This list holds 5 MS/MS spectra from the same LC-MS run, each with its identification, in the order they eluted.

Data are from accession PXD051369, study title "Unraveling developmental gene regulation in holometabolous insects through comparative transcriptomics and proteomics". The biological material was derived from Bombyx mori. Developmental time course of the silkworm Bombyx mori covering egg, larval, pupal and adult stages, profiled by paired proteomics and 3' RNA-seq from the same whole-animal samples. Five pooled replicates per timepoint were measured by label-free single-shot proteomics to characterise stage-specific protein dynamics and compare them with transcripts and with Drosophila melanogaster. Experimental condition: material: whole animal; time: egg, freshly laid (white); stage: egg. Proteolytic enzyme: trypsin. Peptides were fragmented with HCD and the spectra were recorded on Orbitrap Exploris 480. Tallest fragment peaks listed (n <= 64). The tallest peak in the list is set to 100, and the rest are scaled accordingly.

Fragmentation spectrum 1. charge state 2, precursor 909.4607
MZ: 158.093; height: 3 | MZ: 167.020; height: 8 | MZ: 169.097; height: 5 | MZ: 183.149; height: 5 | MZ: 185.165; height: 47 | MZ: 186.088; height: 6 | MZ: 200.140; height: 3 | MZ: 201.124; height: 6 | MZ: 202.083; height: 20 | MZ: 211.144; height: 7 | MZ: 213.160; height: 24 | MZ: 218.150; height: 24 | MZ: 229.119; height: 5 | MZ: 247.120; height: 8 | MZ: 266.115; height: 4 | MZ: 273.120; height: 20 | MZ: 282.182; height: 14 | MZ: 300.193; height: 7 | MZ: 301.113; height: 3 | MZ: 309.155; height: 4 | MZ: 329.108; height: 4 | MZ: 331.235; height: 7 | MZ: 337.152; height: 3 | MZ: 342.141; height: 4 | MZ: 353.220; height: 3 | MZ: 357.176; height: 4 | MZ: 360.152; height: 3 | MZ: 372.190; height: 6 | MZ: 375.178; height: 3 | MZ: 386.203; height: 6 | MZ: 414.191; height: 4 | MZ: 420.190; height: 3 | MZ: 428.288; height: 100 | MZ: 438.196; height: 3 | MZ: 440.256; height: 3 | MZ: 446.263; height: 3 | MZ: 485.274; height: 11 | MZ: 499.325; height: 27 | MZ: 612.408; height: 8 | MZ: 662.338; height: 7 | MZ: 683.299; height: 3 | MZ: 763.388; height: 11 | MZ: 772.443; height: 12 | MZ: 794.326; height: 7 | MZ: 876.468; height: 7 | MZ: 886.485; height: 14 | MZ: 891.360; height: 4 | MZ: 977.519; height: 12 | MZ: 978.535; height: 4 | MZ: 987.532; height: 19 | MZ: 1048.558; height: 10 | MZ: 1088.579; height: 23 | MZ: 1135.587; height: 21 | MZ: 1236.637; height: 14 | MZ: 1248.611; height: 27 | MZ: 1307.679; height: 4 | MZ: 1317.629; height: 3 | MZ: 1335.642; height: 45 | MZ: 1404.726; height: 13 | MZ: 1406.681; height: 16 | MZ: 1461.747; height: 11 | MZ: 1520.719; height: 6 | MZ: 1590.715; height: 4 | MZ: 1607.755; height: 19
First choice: LDQGPATSATLTSEDALK
Match confidence: 95%
Formula: C76H128N20O31
Theoretical neutral mass: 1816.9054 Da
Explained intensity: 18%
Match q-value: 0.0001
Fragment ions:
MZ: 158.093; height: 3; assignment: ? | MZ: 167.020; height: 8; assignment: ? | MZ: 169.097; height: 5; assignment: ? | MZ: 183.149; height: 5; assignment: ? | MZ: 185.165; height: 47; assignment: ? | MZ: 186.088; height: 6; assignment: ? | MZ: 200.140; height: 3; assignment: ? | MZ: 201.124; height: 6; assignment: a_2 | MZ: 202.083; height: 20; assignment: ? | MZ: 211.144; height: 7; assignment: ? | MZ: 213.160; height: 24; assignment: ? | MZ: 218.150; height: 24; assignment: ? | MZ: 229.119; height: 5; assignment: b_2 | MZ: 247.120; height: 8; assignment: ? | MZ: 266.115; height: 4; assignment: ? | MZ: 273.120; height: 20; assignment: ? | MZ: 282.182; height: 14; assignment: ? | MZ: 300.193; height: 7; assignment: ? | MZ: 301.113; height: 3; assignment: ? | MZ: 309.155; height: 4; assignment: ? | MZ: 329.108; height: 4; assignment: ? | MZ: 331.235; height: 7; assignment: y_3 | MZ: 337.152; height: 3; assignment: ? | MZ: 342.141; height: 4; assignment: ? | MZ: 353.220; height: 3; assignment: ? | MZ: 357.176; height: 4; assignment: b_3 | MZ: 360.152; height: 3; assignment: ? | MZ: 372.190; height: 6; assignment: ? | MZ: 375.178; height: 3; assignment: ? | MZ: 386.203; height: 6; assignment: ? | MZ: 414.191; height: 4; assignment: ? | MZ: 420.190; height: 3; assignment: ? | MZ: 428.288; height: 100; assignment: ? | MZ: 438.196; height: 3; assignment: ? | MZ: 440.256; height: 3; assignment: ? | MZ: 446.263; height: 3; assignment: y_4 | MZ: 485.274; height: 11; assignment: ? | MZ: 499.325; height: 27; assignment: ? | MZ: 612.408; height: 8; assignment: ? | MZ: 662.338; height: 7; assignment: y_6 | MZ: 683.299; height: 3; assignment: ? | MZ: 763.388; height: 11; assignment: y_7 | MZ: 772.443; height: 12; assignment: ? | MZ: 794.326; height: 7; assignment: ? | MZ: 876.468; height: 7; assignment: y_8 | MZ: 886.485; height: 14; assignment: ? | MZ: 891.360; height: 4; assignment: ? | MZ: 977.519; height: 12; assignment: y_9 | MZ: 978.535; height: 4; assignment: ? | MZ: 987.532; height: 19; assignment: ? | MZ: 1048.558; height: 10; assignment: y_10 | MZ: 1088.579; height: 23; assignment: ? | MZ: 1135.587; height: 21; assignment: y_11 | MZ: 1236.637; height: 14; assignment: y_12 | MZ: 1248.611; height: 27; assignment: ? | MZ: 1307.679; height: 4; assignment: y_13 | MZ: 1317.629; height: 3; assignment: ? | MZ: 1335.642; height: 45; assignment: ? | MZ: 1404.726; height: 13; assignment: y_14 | MZ: 1406.681; height: 16; assignment: ? | MZ: 1461.747; height: 11; assignment: y_15 | MZ: 1520.719; height: 6; assignment: ? | MZ: 1590.715; height: 4; assignment: ? | MZ: 1607.755; height: 19; assignment: ?
Looks chimeric with: VISNASC[Carbamidomethyl]TTNC[Carbamidomethyl]LAPLAK [z=2] - b_2 213.160; y_2 218.150; b_3 300.193; y_4 428.288; b_5 485.274; y_5 499.325; y_6 612.408; y_7 772.443; y_8 886.485; y_9 987.532; y_10 1088.579; y_11 1248.611; y_12 1335.642; y_13 1406.681; y_14 1520.719; y_15 1607.755

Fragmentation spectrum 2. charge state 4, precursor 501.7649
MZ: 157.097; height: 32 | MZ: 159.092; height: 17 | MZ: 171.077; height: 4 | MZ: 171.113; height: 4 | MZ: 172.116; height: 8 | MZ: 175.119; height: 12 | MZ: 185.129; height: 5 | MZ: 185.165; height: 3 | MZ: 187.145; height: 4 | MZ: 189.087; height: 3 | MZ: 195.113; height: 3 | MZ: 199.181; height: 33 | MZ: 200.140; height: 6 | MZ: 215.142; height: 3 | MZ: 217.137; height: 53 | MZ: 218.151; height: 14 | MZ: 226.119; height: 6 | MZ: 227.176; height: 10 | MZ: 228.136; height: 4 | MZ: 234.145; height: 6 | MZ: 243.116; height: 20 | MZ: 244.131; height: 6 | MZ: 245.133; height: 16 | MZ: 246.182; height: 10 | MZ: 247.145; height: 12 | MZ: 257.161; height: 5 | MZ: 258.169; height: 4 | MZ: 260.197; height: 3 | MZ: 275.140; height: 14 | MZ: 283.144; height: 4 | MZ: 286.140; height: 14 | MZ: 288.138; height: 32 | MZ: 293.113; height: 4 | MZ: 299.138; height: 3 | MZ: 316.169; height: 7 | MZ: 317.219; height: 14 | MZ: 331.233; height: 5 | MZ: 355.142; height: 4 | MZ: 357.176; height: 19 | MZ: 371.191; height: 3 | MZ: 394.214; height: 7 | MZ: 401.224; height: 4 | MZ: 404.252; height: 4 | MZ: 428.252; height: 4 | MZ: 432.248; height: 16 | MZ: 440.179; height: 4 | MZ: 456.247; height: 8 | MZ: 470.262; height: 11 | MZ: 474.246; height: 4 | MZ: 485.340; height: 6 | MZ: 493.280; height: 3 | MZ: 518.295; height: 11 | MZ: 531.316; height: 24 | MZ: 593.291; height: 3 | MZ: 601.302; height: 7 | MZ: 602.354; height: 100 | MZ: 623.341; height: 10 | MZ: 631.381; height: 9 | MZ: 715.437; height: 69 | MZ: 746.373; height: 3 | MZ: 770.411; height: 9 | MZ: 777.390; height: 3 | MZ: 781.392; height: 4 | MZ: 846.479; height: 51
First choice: LLTDKQEYDKFYEIAK
Match confidence: 90%
Formula: C93H142N20O29
Theoretical neutral mass: 2003.0252 Da
Explained intensity: 12%
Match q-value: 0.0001
Fragment ions:
MZ: 157.097; height: 32; assignment: ? | MZ: 159.092; height: 17; assignment: ? | MZ: 171.077; height: 4; assignment: ? | MZ: 171.113; height: 4; assignment: ? | MZ: 172.116; height: 8; assignment: ? | MZ: 175.119; height: 12; assignment: ? | MZ: 185.129; height: 5; assignment: ? | MZ: 185.165; height: 3; assignment: ? | MZ: 187.145; height: 4; assignment: ? | MZ: 189.087; height: 3; assignment: ? | MZ: 195.113; height: 3; assignment: ? | MZ: 199.181; height: 33; assignment: a_2 | MZ: 200.140; height: 6; assignment: y_2-H2O | MZ: 215.142; height: 3; assignment: ? | MZ: 217.137; height: 53; assignment: ? | MZ: 218.151; height: 14; assignment: y_2 | MZ: 226.119; height: 6; assignment: ? | MZ: 227.176; height: 10; assignment: b_2 | MZ: 228.136; height: 4; assignment: ? | MZ: 234.145; height: 6; assignment: ? | MZ: 243.116; height: 20; assignment: ? | MZ: 244.131; height: 6; assignment: ? | MZ: 245.133; height: 16; assignment: ? | MZ: 246.182; height: 10; assignment: ? | MZ: 247.145; height: 12; assignment: ? | MZ: 257.161; height: 5; assignment: ? | MZ: 258.169; height: 4; assignment: ? | MZ: 260.197; height: 3; assignment: ? | MZ: 275.140; height: 14; assignment: ? | MZ: 283.144; height: 4; assignment: ? | MZ: 286.140; height: 14; assignment: ? | MZ: 288.138; height: 32; assignment: ? | MZ: 293.113; height: 4; assignment: ? | MZ: 299.138; height: 3; assignment: ? | MZ: 316.169; height: 7; assignment: ? | MZ: 317.219; height: 14; assignment: ? | MZ: 331.233; height: 5; assignment: y_3 | MZ: 355.142; height: 4; assignment: ? | MZ: 357.176; height: 19; assignment: ? | MZ: 371.191; height: 3; assignment: ? | MZ: 394.214; height: 7; assignment: ? | MZ: 401.224; height: 4; assignment: ? | MZ: 404.252; height: 4; assignment: ? | MZ: 428.252; height: 4; assignment: ? | MZ: 432.248; height: 16; assignment: ? | MZ: 440.179; height: 4; assignment: ? | MZ: 456.247; height: 8; assignment: ? | MZ: 470.262; height: 11; assignment: ? | MZ: 474.246; height: 4; assignment: ? | MZ: 485.340; height: 6; assignment: ? | MZ: 493.280; height: 3; assignment: ? | MZ: 518.295; height: 11; assignment: ? | MZ: 531.316; height: 24; assignment: ? | MZ: 593.291; height: 3; assignment: y_14^3 | MZ: 601.302; height: 7; assignment: ? | MZ: 602.354; height: 100; assignment: ? | MZ: 623.341; height: 10; assignment: y_5 | MZ: 631.381; height: 9; assignment: ? | MZ: 715.437; height: 69; assignment: ? | MZ: 746.373; height: 3; assignment: ? | MZ: 770.411; height: 9; assignment: y_6 | MZ: 777.390; height: 3; assignment: ? | MZ: 781.392; height: 4; assignment: y_12^2 | MZ: 846.479; height: 51; assignment: ?
Looks chimeric with: GVMLAVDAVK [z=2] - b_2 157.097; y_2 246.182; b_3 288.138; y_3 317.219; b_4 401.224; y_4 432.248; y_5 531.316; y_6 602.354; y_7 715.437; y_8 846.479

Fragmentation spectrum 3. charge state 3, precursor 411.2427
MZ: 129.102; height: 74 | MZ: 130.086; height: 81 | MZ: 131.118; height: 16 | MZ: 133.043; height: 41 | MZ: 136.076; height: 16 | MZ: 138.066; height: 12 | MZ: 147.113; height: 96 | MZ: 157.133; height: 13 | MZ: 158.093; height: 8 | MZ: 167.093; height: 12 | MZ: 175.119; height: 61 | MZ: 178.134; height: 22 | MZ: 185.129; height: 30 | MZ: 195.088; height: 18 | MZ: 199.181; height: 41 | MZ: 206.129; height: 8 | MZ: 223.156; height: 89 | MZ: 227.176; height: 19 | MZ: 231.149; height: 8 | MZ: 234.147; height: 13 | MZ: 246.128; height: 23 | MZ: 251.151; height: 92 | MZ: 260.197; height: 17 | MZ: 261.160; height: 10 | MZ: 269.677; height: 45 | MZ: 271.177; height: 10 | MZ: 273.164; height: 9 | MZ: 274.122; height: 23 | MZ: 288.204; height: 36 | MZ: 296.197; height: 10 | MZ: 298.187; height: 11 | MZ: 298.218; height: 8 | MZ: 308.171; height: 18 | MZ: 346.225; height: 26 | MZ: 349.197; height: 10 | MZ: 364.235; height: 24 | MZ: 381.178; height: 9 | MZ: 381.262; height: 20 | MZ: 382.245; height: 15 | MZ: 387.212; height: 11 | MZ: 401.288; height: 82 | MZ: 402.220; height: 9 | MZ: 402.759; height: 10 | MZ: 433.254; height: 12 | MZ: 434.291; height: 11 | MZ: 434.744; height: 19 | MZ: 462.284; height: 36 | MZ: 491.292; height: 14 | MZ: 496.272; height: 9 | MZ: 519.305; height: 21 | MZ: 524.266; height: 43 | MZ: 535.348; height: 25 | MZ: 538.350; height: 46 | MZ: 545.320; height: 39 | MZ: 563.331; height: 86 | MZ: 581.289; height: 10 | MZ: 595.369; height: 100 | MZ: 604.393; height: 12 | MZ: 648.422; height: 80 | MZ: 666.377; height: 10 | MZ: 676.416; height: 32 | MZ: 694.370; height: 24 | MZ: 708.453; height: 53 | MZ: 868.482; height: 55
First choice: HLLC[Carbamidomethyl]LGHLLR
Match confidence: 99%
Formula: C55H94N18O12S
Theoretical neutral mass: 1230.7019 Da
Explained intensity: 54%
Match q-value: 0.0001
Fragment ions:
MZ: 129.102; height: 74; assignment: ? | MZ: 130.086; height: 81; assignment: ? | MZ: 131.118; height: 16; assignment: ? | MZ: 133.043; height: 41; assignment: C(cam) immonium | MZ: 136.076; height: 16; assignment: ? | MZ: 138.066; height: 12; assignment: ? | MZ: 147.113; height: 96; assignment: ? | MZ: 157.133; height: 13; assignment: ? | MZ: 158.093; height: 8; assignment: y_1-NH3 | MZ: 167.093; height: 12; assignment: GH-CO internal | MZ: 175.119; height: 61; assignment: y_1 | MZ: 178.134; height: 22; assignment: ? | MZ: 185.129; height: 30; assignment: ? | MZ: 195.088; height: 18; assignment: GH internal | MZ: 199.181; height: 41; assignment: LL-CO internal | MZ: 206.129; height: 8; assignment: ? | MZ: 223.156; height: 89; assignment: a_2 | MZ: 227.176; height: 19; assignment: LL internal | MZ: 231.149; height: 8; assignment: ? | MZ: 234.147; height: 13; assignment: ? | MZ: 246.128; height: 23; assignment: LC[Carbamidomethyl]-CO internal | MZ: 251.151; height: 92; assignment: b_2 | MZ: 260.197; height: 17; assignment: ? | MZ: 261.160; height: 10; assignment: ? | MZ: 269.677; height: 45; assignment: y_4^2 | MZ: 271.177; height: 10; assignment: y_2-NH3 | MZ: 273.164; height: 9; assignment: ? | MZ: 274.122; height: 23; assignment: LC[Carbamidomethyl] internal | MZ: 288.204; height: 36; assignment: y_2 | MZ: 296.197; height: 10; assignment: ? | MZ: 298.187; height: 11; assignment: y_5^2 | MZ: 298.218; height: 8; assignment: ? | MZ: 308.171; height: 18; assignment: LGH internal | MZ: 346.225; height: 26; assignment: b_3-H2O | MZ: 349.197; height: 10; assignment: ? | MZ: 364.235; height: 24; assignment: b_3 | MZ: 381.178; height: 9; assignment: ? | MZ: 381.262; height: 20; assignment: ? | MZ: 382.245; height: 15; assignment: ? | MZ: 387.212; height: 11; assignment: ? | MZ: 401.288; height: 82; assignment: y_3 | MZ: 402.220; height: 9; assignment: ? | MZ: 402.759; height: 10; assignment: ? | MZ: 433.254; height: 12; assignment: ? | MZ: 434.291; height: 11; assignment: ? | MZ: 434.744; height: 19; assignment: y_7^2 | MZ: 462.284; height: 36; assignment: ? | MZ: 491.292; height: 14; assignment: y_8^2 | MZ: 496.272; height: 9; assignment: a_4 | MZ: 519.305; height: 21; assignment: ? | MZ: 524.266; height: 43; assignment: b_4 | MZ: 535.348; height: 25; assignment: ? | MZ: 538.350; height: 46; assignment: y_4 | MZ: 545.320; height: 39; assignment: ? | MZ: 563.331; height: 86; assignment: ? | MZ: 581.289; height: 10; assignment: ? | MZ: 595.369; height: 100; assignment: y_5 | MZ: 604.393; height: 12; assignment: ? | MZ: 648.422; height: 80; assignment: ? | MZ: 666.377; height: 10; assignment: a_6 | MZ: 676.416; height: 32; assignment: ? | MZ: 694.370; height: 24; assignment: b_6 | MZ: 708.453; height: 53; assignment: y_6 | MZ: 868.482; height: 55; assignment: y_7

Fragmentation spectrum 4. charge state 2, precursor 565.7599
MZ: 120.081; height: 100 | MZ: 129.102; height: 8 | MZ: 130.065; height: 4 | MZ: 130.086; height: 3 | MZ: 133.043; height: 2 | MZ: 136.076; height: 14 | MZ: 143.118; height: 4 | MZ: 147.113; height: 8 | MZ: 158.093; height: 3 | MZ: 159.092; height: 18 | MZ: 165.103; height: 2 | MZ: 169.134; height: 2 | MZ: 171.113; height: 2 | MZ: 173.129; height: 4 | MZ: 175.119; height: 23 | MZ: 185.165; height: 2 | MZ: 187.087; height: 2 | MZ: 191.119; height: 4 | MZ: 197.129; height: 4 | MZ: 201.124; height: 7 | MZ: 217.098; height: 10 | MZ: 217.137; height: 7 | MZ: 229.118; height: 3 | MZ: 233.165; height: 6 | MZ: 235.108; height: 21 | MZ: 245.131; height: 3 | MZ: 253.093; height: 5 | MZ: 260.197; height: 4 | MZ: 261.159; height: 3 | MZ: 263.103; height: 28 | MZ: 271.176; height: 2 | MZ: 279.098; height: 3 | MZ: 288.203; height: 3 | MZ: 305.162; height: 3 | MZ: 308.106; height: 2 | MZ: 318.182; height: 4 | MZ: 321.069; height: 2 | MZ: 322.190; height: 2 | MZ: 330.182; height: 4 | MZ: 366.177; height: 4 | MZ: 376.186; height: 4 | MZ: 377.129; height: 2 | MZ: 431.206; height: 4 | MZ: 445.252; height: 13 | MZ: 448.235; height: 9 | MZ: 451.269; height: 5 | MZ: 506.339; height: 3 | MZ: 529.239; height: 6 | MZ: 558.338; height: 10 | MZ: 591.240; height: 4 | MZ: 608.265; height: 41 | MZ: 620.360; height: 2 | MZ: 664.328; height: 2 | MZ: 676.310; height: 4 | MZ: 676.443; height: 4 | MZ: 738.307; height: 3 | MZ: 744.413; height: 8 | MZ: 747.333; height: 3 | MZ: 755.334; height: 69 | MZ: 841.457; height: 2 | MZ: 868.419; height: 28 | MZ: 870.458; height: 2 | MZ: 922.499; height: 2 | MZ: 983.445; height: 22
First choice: FDIFC[Carbamidomethyl]C[Carbamidomethyl]LR
Match confidence: 99%
Formula: C50H75N13O13S2
Theoretical neutral mass: 1129.5049 Da
Explained intensity: 67%
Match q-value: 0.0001
Fragment ions:
MZ: 120.081; height: 100; assignment: F immonium | MZ: 129.102; height: 8; assignment: ? | MZ: 130.065; height: 4; assignment: ? | MZ: 130.086; height: 3; assignment: ? | MZ: 133.043; height: 2; assignment: C(cam) immonium | MZ: 136.076; height: 14; assignment: ? | MZ: 143.118; height: 4; assignment: ? | MZ: 147.113; height: 8; assignment: ? | MZ: 158.093; height: 3; assignment: y_1-NH3 | MZ: 159.092; height: 18; assignment: ? | MZ: 165.103; height: 2; assignment: ? | MZ: 169.134; height: 2; assignment: ? | MZ: 171.113; height: 2; assignment: ? | MZ: 173.129; height: 4; assignment: ? | MZ: 175.119; height: 23; assignment: y_1 | MZ: 185.165; height: 2; assignment: ? | MZ: 187.087; height: 2; assignment: ? | MZ: 191.119; height: 4; assignment: ? | MZ: 197.129; height: 4; assignment: ? | MZ: 201.124; height: 7; assignment: DI-CO internal | MZ: 217.098; height: 10; assignment: ? | MZ: 217.137; height: 7; assignment: ? | MZ: 229.118; height: 3; assignment: DI internal | MZ: 233.165; height: 6; assignment: IF-CO internal | MZ: 235.108; height: 21; assignment: a_2 | MZ: 245.131; height: 3; assignment: ? | MZ: 253.093; height: 5; assignment: ? | MZ: 260.197; height: 4; assignment: ? | MZ: 261.159; height: 3; assignment: IF internal | MZ: 263.103; height: 28; assignment: b_2 | MZ: 271.176; height: 2; assignment: y_2-NH3 | MZ: 279.098; height: 3; assignment: ? | MZ: 288.203; height: 3; assignment: y_2 | MZ: 305.162; height: 3; assignment: ? | MZ: 308.106; height: 2; assignment: FC[Carbamidomethyl] internal | MZ: 318.182; height: 4; assignment: ? | MZ: 321.069; height: 2; assignment: C[Carbamidomethyl]C[Carbamidomethyl] internal | MZ: 322.190; height: 2; assignment: ? | MZ: 330.182; height: 4; assignment: ? | MZ: 366.177; height: 4; assignment: ? | MZ: 376.186; height: 4; assignment: b_3 | MZ: 377.129; height: 2; assignment: ? | MZ: 431.206; height: 4; assignment: y_3-NH3 | MZ: 445.252; height: 13; assignment: ? | MZ: 448.235; height: 9; assignment: y_3 | MZ: 451.269; height: 5; assignment: ? | MZ: 506.339; height: 3; assignment: ? | MZ: 529.239; height: 6; assignment: ? | MZ: 558.338; height: 10; assignment: ? | MZ: 591.240; height: 4; assignment: y_4-NH3 | MZ: 608.265; height: 41; assignment: y_4 | MZ: 620.360; height: 2; assignment: ? | MZ: 664.328; height: 2; assignment: ? | MZ: 676.310; height: 4; assignment: ? | MZ: 676.443; height: 4; assignment: ? | MZ: 738.307; height: 3; assignment: y_5-NH3 | MZ: 744.413; height: 8; assignment: ? | MZ: 747.333; height: 3; assignment: ? | MZ: 755.334; height: 69; assignment: y_5 | MZ: 841.457; height: 2; assignment: ? | MZ: 868.419; height: 28; assignment: y_6 | MZ: 870.458; height: 2; assignment: ? | MZ: 922.499; height: 2; assignment: ? | MZ: 983.445; height: 22; assignment: y_7
Looks chimeric with: HDIYFANSAGIFVLK [z=3] - y_1 147.113; b_2 253.093; y_2 260.197; b_3 366.177; b_4 529.239; b_5 676.310; y_6 676.443

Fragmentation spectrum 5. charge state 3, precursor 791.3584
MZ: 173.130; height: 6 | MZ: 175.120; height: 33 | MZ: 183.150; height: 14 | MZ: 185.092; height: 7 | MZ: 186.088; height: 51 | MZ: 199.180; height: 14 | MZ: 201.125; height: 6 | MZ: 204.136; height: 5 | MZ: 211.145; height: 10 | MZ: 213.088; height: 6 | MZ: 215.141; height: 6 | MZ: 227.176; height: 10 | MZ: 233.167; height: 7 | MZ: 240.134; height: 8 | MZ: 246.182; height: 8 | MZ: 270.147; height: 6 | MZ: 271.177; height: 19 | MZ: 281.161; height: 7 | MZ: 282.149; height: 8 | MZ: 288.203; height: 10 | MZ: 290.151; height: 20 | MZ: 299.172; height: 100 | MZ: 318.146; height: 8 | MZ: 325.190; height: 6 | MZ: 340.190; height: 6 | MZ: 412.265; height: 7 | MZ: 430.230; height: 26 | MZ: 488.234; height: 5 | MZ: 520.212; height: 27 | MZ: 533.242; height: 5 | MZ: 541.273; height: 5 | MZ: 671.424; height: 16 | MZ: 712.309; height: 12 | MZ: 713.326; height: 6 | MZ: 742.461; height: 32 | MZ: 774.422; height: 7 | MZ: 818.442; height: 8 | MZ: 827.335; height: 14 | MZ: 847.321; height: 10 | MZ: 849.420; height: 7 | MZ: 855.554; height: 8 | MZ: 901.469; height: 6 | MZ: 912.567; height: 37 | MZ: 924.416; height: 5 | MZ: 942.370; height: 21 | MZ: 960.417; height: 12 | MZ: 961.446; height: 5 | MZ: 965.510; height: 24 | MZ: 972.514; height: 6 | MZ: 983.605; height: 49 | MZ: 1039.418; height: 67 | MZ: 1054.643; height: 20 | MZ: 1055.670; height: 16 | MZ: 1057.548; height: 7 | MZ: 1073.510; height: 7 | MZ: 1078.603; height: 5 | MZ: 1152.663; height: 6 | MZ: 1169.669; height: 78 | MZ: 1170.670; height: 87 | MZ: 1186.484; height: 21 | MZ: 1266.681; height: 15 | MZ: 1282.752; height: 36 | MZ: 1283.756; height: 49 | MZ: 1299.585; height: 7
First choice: TTGEVEDDLLIFPDDC[Carbamidomethyl]EFTR
Match confidence: 99%
Formula: C102H154N24O39S
Theoretical neutral mass: 2371.0526 Da
Explained intensity: 21%
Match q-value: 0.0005
Fragment ions:
MZ: 173.130; height: 6; assignment: ? | MZ: 175.120; height: 33; assignment: y_1 | MZ: 183.150; height: 14; assignment: ? | MZ: 185.092; height: 7; assignment: b_2-H2O | MZ: 186.088; height: 51; assignment: ? | MZ: 199.180; height: 14; assignment: ? | MZ: 201.125; height: 6; assignment: ? | MZ: 204.136; height: 5; assignment: ? | MZ: 211.145; height: 10; assignment: ? | MZ: 213.088; height: 6; assignment: ? | MZ: 215.141; height: 6; assignment: ? | MZ: 227.176; height: 10; assignment: ? | MZ: 233.167; height: 7; assignment: ? | MZ: 240.134; height: 8; assignment: ? | MZ: 246.182; height: 8; assignment: ? | MZ: 270.147; height: 6; assignment: ? | MZ: 271.177; height: 19; assignment: ? | MZ: 281.161; height: 7; assignment: ? | MZ: 282.149; height: 8; assignment: ? | MZ: 288.203; height: 10; assignment: ? | MZ: 290.151; height: 20; assignment: ? | MZ: 299.172; height: 100; assignment: ? | MZ: 318.146; height: 8; assignment: ? | MZ: 325.190; height: 6; assignment: ? | MZ: 340.190; height: 6; assignment: ? | MZ: 412.265; height: 7; assignment: ? | MZ: 430.230; height: 26; assignment: ? | MZ: 488.234; height: 5; assignment: b_5 | MZ: 520.212; height: 27; assignment: y_8^2 | MZ: 533.242; height: 5; assignment: ? | MZ: 541.273; height: 5; assignment: ? | MZ: 671.424; height: 16; assignment: ? | MZ: 712.309; height: 12; assignment: y_5 | MZ: 713.326; height: 6; assignment: ? | MZ: 742.461; height: 32; assignment: ? | MZ: 774.422; height: 7; assignment: ? | MZ: 818.442; height: 8; assignment: ? | MZ: 827.335; height: 14; assignment: y_6 | MZ: 847.321; height: 10; assignment: b_8 | MZ: 849.420; height: 7; assignment: ? | MZ: 855.554; height: 8; assignment: ? | MZ: 901.469; height: 6; assignment: ? | MZ: 912.567; height: 37; assignment: ? | MZ: 924.416; height: 5; assignment: ? | MZ: 942.370; height: 21; assignment: y_7 | MZ: 960.417; height: 12; assignment: b_9 | MZ: 961.446; height: 5; assignment: ? | MZ: 965.510; height: 24; assignment: ? | MZ: 972.514; height: 6; assignment: ? | MZ: 983.605; height: 49; assignment: ? | MZ: 1039.418; height: 67; assignment: y_8 | MZ: 1054.643; height: 20; assignment: ? | MZ: 1055.670; height: 16; assignment: ? | MZ: 1057.548; height: 7; assignment: ? | MZ: 1073.510; height: 7; assignment: b_10 | MZ: 1078.603; height: 5; assignment: ? | MZ: 1152.663; height: 6; assignment: ? | MZ: 1169.669; height: 78; assignment: ? | MZ: 1170.670; height: 87; assignment: ? | MZ: 1186.484; height: 21; assignment: y_9 | MZ: 1266.681; height: 15; assignment: ? | MZ: 1282.752; height: 36; assignment: ? | MZ: 1283.756; height: 49; assignment: ? | MZ: 1299.585; height: 7; assignment: y_10
Looks chimeric with: NALLNAAGIAGLNVLR [z=2] - b_2 186.088; y_2 288.203; b_3 299.172; y_6 671.424; y_7 742.461; y_9 912.567; y_10 983.605; y_11 1054.643